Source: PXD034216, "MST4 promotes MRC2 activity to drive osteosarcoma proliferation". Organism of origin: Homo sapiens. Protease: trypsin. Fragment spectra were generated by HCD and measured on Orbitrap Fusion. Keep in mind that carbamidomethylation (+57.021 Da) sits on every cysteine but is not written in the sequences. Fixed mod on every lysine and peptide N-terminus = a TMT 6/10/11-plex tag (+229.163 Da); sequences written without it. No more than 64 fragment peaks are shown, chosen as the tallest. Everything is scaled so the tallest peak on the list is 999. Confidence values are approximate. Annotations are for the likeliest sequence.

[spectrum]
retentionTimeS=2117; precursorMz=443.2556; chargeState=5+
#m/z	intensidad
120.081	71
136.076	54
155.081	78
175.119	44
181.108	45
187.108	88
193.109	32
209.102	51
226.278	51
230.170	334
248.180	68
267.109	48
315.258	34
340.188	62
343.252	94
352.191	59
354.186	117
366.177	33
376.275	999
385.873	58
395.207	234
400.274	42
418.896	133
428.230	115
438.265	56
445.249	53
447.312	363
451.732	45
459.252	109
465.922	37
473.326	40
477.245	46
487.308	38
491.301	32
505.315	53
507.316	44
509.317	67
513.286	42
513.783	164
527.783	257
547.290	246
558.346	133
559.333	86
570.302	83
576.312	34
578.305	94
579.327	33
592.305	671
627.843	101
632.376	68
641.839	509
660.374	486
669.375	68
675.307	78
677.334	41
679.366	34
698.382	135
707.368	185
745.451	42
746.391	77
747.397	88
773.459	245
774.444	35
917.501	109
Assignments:
ion	m/z
y1 +K	376.275
y2 +A	447.312
b3 +GPE	513.286
b4 +G	570.302
b5 +H	707.368
b5 2+	354.186
b7 +PL	917.501
b7 2+	459.252
b8 2+ +H	527.783
b8 3+	352.191
b9 2+ +E	592.305
b9 3+	395.207
b10 2+ +V	641.839
b10 3+	428.230
b11 2+ +L	698.382
b11 3+	465.922
y3-NH3	558.346
int HE	267.109
int HEV	366.177
int PLHE	477.245
int PLHEV	576.312
intact tag	230.170
Candidate: GPEGHPLHEVLLEQAK
How sure: 0.99
Mods: only the fixed ones | Molecular formula: C94[13C]8H164N24[15N]2O28 | Error: -0.1 ppm | Cleavages seen: 10 of 15 | Protein's organism: Homo sapiens | Precursor neutral mass: 2211.242 Da | Residues whose order the peaks leave open: G1-E3, P6-L7, L12-Q14